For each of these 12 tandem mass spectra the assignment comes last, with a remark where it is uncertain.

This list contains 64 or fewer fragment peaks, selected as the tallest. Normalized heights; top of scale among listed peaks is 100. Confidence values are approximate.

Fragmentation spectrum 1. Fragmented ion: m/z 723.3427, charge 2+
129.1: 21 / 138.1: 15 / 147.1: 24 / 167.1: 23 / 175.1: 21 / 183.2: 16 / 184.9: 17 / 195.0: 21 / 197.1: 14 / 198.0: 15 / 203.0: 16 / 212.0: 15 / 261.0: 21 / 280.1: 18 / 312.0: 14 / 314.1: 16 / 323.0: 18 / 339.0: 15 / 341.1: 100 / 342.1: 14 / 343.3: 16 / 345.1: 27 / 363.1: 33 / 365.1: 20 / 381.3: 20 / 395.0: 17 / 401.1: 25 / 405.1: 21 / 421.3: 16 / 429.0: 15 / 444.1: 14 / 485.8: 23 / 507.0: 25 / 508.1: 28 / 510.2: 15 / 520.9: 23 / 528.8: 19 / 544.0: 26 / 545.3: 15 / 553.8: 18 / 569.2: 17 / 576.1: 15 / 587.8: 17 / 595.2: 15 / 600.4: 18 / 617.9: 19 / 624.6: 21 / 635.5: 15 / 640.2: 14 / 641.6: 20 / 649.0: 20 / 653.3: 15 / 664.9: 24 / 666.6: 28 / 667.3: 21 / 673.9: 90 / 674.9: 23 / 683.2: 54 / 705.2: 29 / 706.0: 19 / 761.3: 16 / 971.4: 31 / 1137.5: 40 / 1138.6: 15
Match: LPPS[Phospho]PLSSSTSHR
Assignment confidence: highly likely, 95%
PTMs: phosphorylation on S4 | Bond coverage: 3 of 12 | Taxon: Mus musculus
Annotation: 175.1 (y1), 312.0 (y2), 971.4 (y9), 1137.5 (y11-H3PO4), 183.2 (a2), 280.1 (a3), 381.3 (y7++ or y3-H2O), 569.2 (y5-H2O or y11-H3PO4++), 761.3 (y7 or b8-H3PO4), 1138.6 (y11-H3PO4 iso1)

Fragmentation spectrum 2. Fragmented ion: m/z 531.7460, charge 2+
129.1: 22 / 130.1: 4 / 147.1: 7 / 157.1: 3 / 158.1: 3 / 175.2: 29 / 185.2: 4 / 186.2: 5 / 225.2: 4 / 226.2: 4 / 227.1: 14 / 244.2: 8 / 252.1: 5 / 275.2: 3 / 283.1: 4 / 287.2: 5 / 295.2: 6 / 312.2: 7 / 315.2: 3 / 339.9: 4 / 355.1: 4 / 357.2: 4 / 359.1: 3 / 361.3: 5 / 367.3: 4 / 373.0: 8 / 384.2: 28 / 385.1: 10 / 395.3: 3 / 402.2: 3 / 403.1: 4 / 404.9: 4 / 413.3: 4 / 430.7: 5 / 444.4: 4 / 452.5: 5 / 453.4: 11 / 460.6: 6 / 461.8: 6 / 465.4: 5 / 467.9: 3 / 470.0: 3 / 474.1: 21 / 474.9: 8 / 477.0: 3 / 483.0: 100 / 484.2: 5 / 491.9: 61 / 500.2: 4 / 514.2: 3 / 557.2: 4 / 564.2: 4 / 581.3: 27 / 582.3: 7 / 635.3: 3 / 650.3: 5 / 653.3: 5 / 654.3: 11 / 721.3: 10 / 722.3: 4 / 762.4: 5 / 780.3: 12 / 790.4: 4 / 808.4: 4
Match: SRAS[Phospho]PATHR
Assignment confidence: almost certain, 98%
PTMs: phosphorylation on S4 | Bond coverage: 6 of 8 | Taxon: Mus musculus
Annotation: 175.2 (y1), 312.2 (y2), 413.3 (y3), 581.3 (y5), 244.2 (b2), 315.2 (b3), 157.1 (y1-H2O), 158.1 (y1-NH3), 295.2 (y2-NH3), 721.3 (y7-H3PO4), 226.2 (b2-H2O), 227.1 (b2-NH3), 384.2 (b4-H3PO4), 653.3 (b7-H3PO4), 790.4 (b8-H3PO4), 287.2 (a3), 483.0 (p-H3PO4++), 385.1 (b4-H3PO4 iso1), 582.3 (y5 iso1), 722.3 (y7-H3PO4 iso1)

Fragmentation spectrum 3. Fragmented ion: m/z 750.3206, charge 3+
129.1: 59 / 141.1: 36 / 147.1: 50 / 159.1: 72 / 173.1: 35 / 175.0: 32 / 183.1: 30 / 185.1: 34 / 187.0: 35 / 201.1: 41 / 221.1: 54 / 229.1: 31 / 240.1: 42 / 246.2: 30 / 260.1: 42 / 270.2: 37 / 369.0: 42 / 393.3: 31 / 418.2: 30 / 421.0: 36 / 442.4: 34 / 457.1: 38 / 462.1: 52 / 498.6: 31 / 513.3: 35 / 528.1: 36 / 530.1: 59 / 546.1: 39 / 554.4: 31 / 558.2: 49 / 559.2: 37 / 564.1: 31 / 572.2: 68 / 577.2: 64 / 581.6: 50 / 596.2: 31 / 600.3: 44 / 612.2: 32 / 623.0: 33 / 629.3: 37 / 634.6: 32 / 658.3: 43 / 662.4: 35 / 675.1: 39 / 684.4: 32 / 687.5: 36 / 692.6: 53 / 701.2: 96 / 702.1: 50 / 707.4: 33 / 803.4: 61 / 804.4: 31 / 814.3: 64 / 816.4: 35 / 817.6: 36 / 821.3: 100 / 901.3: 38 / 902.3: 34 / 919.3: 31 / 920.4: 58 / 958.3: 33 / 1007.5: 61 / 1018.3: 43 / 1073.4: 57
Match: KQEADELSGDASVEDDS[Phospho]FVK
Assignment confidence: almost certain, 99%
PTMs: phosphorylation on S17 | Bond coverage: 11 of 19 | Taxon: Mus musculus
Annotation: 147.1 (y1), 246.2 (y2), 393.3 (y3), 919.3 (y7), 1018.3 (y8), 457.1 (b4), 572.2 (b5), 701.2 (b6), 814.3 (b7), 958.3 (b9), 1073.4 (b10), 577.2 (y5-H3PO4), 821.3 (y7-H3PO4), 129.1 (b2++ or y1-H2O), 229.1 (a2 or b4++), 675.1 (y5 or y12++), 702.1 (b6 iso1)

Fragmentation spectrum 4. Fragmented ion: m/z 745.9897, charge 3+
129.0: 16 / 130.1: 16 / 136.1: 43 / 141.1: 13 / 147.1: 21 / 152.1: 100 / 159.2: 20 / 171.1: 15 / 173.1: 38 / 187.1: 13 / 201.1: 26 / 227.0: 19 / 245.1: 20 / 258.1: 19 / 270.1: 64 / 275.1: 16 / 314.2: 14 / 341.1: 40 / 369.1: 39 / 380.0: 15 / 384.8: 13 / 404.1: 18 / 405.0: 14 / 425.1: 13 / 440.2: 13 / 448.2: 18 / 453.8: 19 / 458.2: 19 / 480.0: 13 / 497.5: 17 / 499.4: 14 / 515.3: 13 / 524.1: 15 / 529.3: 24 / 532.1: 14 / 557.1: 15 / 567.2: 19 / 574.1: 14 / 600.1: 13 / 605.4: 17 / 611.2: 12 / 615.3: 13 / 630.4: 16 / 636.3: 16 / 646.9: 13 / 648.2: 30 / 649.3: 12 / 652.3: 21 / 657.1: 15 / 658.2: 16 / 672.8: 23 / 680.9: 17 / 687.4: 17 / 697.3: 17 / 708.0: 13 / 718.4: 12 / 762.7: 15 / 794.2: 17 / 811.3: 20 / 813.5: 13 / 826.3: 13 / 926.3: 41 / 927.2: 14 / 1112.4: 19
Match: SLS[Phospho]VPTDSGVTSVDYDEEQK
Assignment confidence: more likely than not, 65%
Close rivals: SLSVPTDS[Phospho]GVTSVDYDEEQK (less likely, 10%); SLSVPTDSGVT[Phospho]SVDYDEEQK (less likely, 10%); SLSVPT[Phospho]DSGVTSVDYDEEQK (less likely, 5%)
Taxon: Mus musculus
Annotation (best match): 147.1 (y1), 275.1 (y2), 404.1 (y3), 648.2 (y5), 811.3 (y6), 926.3 (y7), 1112.4 (y9), 201.1 (b2), 129.0 (y1-H2O), 130.1 (y1-NH3), 258.1 (y2-NH3), 270.1 (b3-H3PO4), 369.1 (b4-H3PO4), 826.3 (b9-H3PO4), 646.9 (b13-H2O++), 173.1 (a2), 136.1 (immonium Y), 649.3 (y5 iso1), 927.2 (y7 iso1)

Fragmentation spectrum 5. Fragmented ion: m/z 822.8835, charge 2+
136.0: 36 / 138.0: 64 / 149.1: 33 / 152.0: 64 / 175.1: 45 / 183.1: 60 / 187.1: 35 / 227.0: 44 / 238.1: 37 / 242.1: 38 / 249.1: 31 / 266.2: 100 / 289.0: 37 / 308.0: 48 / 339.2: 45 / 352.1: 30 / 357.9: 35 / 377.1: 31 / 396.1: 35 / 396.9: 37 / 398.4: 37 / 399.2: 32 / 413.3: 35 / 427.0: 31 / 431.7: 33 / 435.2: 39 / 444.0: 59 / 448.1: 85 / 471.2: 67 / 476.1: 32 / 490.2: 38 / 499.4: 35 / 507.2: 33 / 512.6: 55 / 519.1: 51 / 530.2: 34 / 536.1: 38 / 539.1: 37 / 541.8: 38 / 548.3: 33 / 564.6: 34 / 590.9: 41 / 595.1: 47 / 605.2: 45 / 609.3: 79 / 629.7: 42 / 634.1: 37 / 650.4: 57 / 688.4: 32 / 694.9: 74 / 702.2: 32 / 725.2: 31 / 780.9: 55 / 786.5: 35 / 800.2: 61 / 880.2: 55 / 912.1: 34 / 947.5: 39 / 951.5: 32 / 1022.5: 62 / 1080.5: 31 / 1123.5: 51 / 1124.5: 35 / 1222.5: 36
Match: ASS[Phospho]PVTAATFITENR
Assignment confidence: more likely than not, 80%
Close rivals: AS[Phospho]SPVTAATFITENR (less likely, 15%)
Taxon: Mus musculus
Annotation (best match): 175.1 (y1), 289.0 (y2), 519.1 (y4), 880.2 (y7), 951.5 (y8), 476.1 (y8++), 1022.5 (y9), 1123.5 (y10), 1222.5 (y11), 308.0 (b3-H2O), 605.2 (b6-H2O), 1124.5 (y10 iso1)

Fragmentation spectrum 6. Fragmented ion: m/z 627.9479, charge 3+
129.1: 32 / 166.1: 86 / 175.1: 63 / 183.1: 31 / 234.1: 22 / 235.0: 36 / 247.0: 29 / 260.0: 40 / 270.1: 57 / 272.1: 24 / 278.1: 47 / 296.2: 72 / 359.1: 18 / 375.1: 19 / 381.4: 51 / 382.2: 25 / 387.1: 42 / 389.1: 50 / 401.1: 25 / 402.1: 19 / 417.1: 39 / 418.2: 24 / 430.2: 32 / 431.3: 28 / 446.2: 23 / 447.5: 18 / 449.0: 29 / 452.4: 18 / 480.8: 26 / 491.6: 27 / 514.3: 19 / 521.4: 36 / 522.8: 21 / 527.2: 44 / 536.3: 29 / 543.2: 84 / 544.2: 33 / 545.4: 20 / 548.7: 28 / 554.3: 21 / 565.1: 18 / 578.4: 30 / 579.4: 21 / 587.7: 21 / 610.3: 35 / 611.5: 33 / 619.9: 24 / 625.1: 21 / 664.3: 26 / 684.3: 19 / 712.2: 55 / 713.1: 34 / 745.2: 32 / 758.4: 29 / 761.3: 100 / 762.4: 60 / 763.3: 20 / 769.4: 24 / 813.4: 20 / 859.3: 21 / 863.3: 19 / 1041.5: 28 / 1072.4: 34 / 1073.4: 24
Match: ASHPGDFPLTPHAS[Phospho]PDR
Assignment confidence: almost certain, 99%
PTMs: phosphorylation on S14 | Bond coverage: 9 of 16 | Taxon: Mus musculus
Annotation: 175.1 (y1), 387.1 (y3), 554.3 (y4), 625.1 (y5), 859.3 (y7), 430.2 (y7++), 480.8 (y8++), 296.2 (b3), 565.1 (b6), 712.2 (b7), 272.1 (y2-H2O), 527.2 (y5-H3PO4), 664.3 (y6-H3PO4), 761.3 (y7-H3PO4), 813.4 (y15-H3PO4++), 375.1 (b4-H2O), 684.3 (a7), 278.1 (b3-H2O or y4++)

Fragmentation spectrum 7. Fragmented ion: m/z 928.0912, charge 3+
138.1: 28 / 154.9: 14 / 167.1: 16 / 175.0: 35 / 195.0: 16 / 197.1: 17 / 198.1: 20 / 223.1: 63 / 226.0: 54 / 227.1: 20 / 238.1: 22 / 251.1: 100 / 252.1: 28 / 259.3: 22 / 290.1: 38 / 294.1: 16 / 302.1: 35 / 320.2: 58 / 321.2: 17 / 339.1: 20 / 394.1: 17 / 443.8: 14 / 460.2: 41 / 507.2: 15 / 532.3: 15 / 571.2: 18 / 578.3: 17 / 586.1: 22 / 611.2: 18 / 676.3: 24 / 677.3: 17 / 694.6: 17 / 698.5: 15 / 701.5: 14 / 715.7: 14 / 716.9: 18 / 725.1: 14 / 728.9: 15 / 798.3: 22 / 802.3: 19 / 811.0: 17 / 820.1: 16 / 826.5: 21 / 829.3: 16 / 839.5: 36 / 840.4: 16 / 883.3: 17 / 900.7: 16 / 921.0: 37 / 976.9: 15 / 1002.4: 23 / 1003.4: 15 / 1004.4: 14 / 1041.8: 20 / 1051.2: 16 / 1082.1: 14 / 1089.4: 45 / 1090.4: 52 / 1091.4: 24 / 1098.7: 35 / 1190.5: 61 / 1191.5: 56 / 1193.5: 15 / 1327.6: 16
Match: HLS[Phospho]PAPQLGPSSDSHTSYYSESVVR isolated at M+1
Assignment confidence: almost certain, 98%
PTMs: phosphorylation on S3 | Bond coverage: 11 of 24 | Taxon: Mus musculus
Annotation: 175.0 (y1), 460.2 (y4), 676.3 (y6), 839.5 (y7), 1002.4 (y8), 1089.4 (y9), 1190.5 (y10), 1327.6 (y11), 900.7 (y16++), 1098.7 (y20++), 251.1 (b2), 586.1 (b5), 571.2 (y5-H2O), 976.9 (y18-H2O++), 826.5 (b8-H3PO4), 223.1 (a2), 840.4 (y7 iso1), 1003.4 (y8 iso1), 1191.5 (y10 iso1)

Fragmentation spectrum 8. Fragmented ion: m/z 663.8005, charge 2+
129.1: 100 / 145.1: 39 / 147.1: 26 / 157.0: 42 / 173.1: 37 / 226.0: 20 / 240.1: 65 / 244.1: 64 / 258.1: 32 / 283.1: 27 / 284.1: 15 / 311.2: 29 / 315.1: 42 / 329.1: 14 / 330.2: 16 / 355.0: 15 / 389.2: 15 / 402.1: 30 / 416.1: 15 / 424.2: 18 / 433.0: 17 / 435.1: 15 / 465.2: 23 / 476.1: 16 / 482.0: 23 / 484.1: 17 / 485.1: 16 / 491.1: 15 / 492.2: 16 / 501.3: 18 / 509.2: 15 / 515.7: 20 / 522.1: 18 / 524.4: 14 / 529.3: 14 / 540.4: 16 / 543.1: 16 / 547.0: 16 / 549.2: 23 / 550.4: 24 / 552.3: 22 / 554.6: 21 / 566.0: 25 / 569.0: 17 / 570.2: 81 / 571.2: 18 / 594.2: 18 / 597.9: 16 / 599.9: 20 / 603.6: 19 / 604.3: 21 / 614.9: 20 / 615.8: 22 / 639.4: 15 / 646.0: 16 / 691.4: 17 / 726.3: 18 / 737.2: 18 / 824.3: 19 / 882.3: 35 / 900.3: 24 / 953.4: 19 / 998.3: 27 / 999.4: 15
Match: GVTASSSS[Phospho]PASAPK
Assignment confidence: highly likely, 95%
PTMs: phosphorylation on S8 | Bond coverage: 11 of 13 | Taxon: Mus musculus
Annotation: 147.1 (y1), 244.1 (y2), 315.1 (y3), 402.1 (y4), 570.2 (y6), 737.2 (y7), 824.3 (y8), 998.3 (y10), 157.0 (b2), 258.1 (b3), 329.1 (b4), 416.1 (b5), 552.3 (y6-H2O), 639.4 (y7-H3PO4), 726.3 (y8-H3PO4), 240.1 (b3-H2O), 311.2 (b4-H2O), 129.1 (a2), 614.9 (p-H3PO4++), 571.2 (y6 iso1), 999.4 (y10 iso1)

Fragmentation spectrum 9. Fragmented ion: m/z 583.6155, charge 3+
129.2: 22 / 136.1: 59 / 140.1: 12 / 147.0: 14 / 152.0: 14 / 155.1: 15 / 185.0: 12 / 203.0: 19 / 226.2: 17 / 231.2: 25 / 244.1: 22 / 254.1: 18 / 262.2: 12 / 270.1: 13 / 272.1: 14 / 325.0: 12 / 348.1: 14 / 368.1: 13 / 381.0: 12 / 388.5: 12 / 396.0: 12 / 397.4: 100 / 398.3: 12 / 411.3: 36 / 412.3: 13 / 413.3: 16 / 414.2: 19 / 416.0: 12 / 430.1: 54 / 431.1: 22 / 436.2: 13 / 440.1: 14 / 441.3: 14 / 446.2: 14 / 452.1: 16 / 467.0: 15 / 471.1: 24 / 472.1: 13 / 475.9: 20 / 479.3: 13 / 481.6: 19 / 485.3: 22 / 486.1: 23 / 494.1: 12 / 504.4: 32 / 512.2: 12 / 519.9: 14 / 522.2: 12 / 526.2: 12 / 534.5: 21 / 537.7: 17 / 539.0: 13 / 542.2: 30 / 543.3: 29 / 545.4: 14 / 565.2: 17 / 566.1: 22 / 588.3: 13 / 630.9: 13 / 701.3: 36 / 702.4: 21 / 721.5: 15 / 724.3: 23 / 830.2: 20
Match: RQEQLS[Phospho]PEGTLPASR
Assignment confidence: almost certain, 99%
PTMs: phosphorylation on S6 | Bond coverage: 6 of 14 | Taxon: Mus musculus
Annotation: 262.2 (y2), 430.1 (y4), 543.3 (y5), 701.3 (y7), 414.2 (b3), 542.2 (b4), 244.1 (y2-H2O), 411.3 (b7-H3PO4++), 475.9 (b8-H3PO4++), 504.4 (b9-H3PO4++), 431.1 (y4 iso1), 702.4 (y7 iso1)

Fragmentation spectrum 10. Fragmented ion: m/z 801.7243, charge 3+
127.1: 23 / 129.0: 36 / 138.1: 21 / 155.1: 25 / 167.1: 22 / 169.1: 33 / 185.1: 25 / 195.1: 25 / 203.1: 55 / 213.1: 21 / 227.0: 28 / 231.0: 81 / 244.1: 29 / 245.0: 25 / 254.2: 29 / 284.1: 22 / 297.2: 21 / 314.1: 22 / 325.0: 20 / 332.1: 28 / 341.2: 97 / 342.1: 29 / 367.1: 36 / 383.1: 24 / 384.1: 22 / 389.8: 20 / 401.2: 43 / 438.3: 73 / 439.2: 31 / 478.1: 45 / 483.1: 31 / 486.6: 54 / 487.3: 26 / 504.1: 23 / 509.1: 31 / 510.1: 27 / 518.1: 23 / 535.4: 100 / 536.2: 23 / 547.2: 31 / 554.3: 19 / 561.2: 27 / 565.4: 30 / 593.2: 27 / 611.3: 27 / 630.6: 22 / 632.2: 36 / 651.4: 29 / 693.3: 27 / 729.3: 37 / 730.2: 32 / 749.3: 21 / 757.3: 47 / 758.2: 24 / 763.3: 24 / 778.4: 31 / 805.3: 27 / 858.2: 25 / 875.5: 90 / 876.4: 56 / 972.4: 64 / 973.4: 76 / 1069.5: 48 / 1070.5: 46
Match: GPVAGTGAST[Phospho]PEGTAPPPPTAPAPPK
Assignment confidence: more likely than not, 65%
Close rivals: GPVAGTGAS[Phospho]TPEGTAPPPPTAPAPPK (less likely, 25%); GPVAGT[Phospho]GASTPEGTAPPPPTAPAPPK (less likely, 5%); GPVAGTGASTPEGT[Phospho]APPPPTAPAPPK (less likely, 5%)
Taxon: Mus musculus
Annotation (best match): 244.1 (y2), 341.2 (y3), 509.1 (y5), 778.4 (y8), 389.8 (y8++), 875.5 (y9), 438.3 (y9++), 972.4 (y10), 1069.5 (y11), 535.4 (y11++), 763.3 (y16++), 155.1 (b2), 254.2 (b3), 325.0 (b4), 483.1 (b6), 611.3 (b8), 632.2 (b14++), 129.0 (y1-H2O), 227.0 (y2-NH3), 593.2 (b8-H2O), 127.1 (a2), 297.2 (a4), 876.4 (y9 iso1)

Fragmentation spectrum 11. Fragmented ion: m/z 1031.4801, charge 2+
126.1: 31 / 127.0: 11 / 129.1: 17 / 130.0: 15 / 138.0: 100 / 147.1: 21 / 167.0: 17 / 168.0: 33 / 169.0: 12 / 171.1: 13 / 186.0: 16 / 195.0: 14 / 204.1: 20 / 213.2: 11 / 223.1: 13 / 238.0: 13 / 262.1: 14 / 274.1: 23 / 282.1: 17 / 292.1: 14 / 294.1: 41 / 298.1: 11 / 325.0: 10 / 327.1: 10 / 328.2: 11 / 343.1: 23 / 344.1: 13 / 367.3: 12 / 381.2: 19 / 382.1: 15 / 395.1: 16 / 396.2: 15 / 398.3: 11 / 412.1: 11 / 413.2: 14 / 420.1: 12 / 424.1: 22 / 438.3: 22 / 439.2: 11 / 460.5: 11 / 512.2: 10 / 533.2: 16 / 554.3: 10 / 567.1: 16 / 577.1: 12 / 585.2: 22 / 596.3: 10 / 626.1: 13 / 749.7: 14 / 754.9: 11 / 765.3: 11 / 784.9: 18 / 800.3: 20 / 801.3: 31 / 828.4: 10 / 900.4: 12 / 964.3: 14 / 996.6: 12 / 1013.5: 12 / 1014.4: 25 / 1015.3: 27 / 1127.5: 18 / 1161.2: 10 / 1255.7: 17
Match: LGGDVS[Phospho]PTQIDVSQFGSFK
Assignment confidence: more likely than not, 80%
Close rivals: LGGDVSPT[Phospho]QIDVSQFGSFK (less likely, 15%)
Taxon: Mus musculus
Annotation (best match): 147.1 (y1), 294.1 (y2), 381.2 (y3), 438.3 (y4), 585.2 (y5), 800.3 (y7), 1014.4 (y9), 1127.5 (y10), 1255.7 (y11), 171.1 (b2), 343.1 (b4), 129.1 (y1-H2O), 420.1 (y4-H2O), 424.1 (b5-H2O)

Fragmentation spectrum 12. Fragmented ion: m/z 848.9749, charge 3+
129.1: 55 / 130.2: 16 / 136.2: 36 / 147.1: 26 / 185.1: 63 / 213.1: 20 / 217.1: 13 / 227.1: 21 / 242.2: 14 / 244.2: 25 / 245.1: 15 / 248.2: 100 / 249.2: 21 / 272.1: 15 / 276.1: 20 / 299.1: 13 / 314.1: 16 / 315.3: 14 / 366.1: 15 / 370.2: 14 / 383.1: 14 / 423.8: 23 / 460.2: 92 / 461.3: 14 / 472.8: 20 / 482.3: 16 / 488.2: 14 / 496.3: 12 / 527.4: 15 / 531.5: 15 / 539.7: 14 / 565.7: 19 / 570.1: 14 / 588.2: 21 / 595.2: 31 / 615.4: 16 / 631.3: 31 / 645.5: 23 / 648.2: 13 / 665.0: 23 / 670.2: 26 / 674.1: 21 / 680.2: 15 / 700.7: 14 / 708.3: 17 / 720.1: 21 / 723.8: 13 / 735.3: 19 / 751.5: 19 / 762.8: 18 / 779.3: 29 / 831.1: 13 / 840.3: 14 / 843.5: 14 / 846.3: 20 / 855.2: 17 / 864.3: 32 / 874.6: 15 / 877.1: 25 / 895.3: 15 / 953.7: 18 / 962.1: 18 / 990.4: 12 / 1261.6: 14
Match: VIS[Phospho]DS[Phospho]ES[Phospho]DIGGS[Phospho]DVEFKPDTK
Assignment confidence: almost certain, 99%
PTMs: phosphorylation on S3, phosphorylation on S5, phosphorylation on S7 and phosphorylation on S12 | Bond coverage: 10 of 20 | Taxon: Mus musculus
Annotation: 147.1 (y1), 248.2 (y2), 460.2 (y4), 588.2 (y5), 735.3 (y6), 864.3 (y7), 482.3 (y8++), 539.7 (y9++), 680.2 (y12++), 213.1 (b2), 129.1 (y1-H2O), 1261.6 (y12-H3PO4), 631.3 (y12-H3PO4++), 185.1 (a2), 461.3 (y4 iso1)

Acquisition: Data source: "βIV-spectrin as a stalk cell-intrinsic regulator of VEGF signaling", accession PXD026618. Sample: Mus musculus. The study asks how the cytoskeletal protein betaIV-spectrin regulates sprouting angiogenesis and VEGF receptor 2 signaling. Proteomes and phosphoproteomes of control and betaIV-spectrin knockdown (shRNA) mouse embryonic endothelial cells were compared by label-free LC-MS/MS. Spectrometer: Orbitrap Fusion Lumos. Fragments were measured at unit resolution, so match them within 0.5 m/z.